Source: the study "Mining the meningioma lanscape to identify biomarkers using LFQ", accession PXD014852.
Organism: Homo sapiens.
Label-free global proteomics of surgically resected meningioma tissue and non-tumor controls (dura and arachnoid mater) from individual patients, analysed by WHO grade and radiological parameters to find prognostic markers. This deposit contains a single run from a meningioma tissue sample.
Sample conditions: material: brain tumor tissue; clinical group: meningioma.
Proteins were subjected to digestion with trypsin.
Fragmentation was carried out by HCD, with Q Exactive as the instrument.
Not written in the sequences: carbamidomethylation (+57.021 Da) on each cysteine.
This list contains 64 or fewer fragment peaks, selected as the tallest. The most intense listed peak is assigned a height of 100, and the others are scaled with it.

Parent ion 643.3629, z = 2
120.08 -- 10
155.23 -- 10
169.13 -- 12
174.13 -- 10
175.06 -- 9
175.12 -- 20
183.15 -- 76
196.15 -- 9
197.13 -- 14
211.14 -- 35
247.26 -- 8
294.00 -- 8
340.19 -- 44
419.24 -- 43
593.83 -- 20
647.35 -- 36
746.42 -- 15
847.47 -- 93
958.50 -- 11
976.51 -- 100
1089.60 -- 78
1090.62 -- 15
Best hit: VPLETVLDMLR
Conf.: very high, 99%
Modifications: none
Bond coverage: 8 of 10
Peptide ends: one end was not made by the enzyme
Labelled peaks: 976.51 y8, 847.47 y7, 1089.60 y9, 183.15 internal PL-CO, 340.19 internal PLE, 419.24 y3, 647.35 y5, 211.14 internal PL, 175.12 y1, 593.83 y10++, 746.42 y6, 197.13 b2, 169.13 a2, 958.50 y8-H2O